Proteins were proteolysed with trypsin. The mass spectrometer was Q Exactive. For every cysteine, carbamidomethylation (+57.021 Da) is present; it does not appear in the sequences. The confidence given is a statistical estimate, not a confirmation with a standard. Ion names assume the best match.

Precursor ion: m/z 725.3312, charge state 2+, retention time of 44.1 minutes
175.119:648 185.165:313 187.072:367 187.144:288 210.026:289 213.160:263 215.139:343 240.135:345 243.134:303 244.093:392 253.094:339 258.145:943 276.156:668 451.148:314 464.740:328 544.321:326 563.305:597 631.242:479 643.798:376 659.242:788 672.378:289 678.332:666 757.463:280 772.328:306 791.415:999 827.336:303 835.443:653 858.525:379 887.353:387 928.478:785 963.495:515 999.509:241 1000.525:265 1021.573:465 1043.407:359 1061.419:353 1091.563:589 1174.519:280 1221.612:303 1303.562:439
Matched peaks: 276.156 y2 | 563.305 y5 | 678.332 y6 | 791.415 y7 | 928.478 y8 | 464.740 y8²⁺ | 999.509 y9 | 643.798 y12²⁺ | 451.148 b4 | 659.242 b6 | 772.328 b7 | 887.353 b8 | 1061.419 b10 | 1174.519 b11 | 1303.562 b12 | 258.145 y2-H2O | 1043.407 b10-H2O | 187.072 int DA | 215.139 int LE-CO | 243.134 int LE
Leading candidate: YGDDAHLDSSLEK
Posterior probability: 99%
PTMs: none | Formula: C61H92N16O25 | Precursor mass error: +4.1 ppm | Intensity explained: 56% | Precursor neutral mass: 1448.648 Da | Stretches of unproven order: G2-D4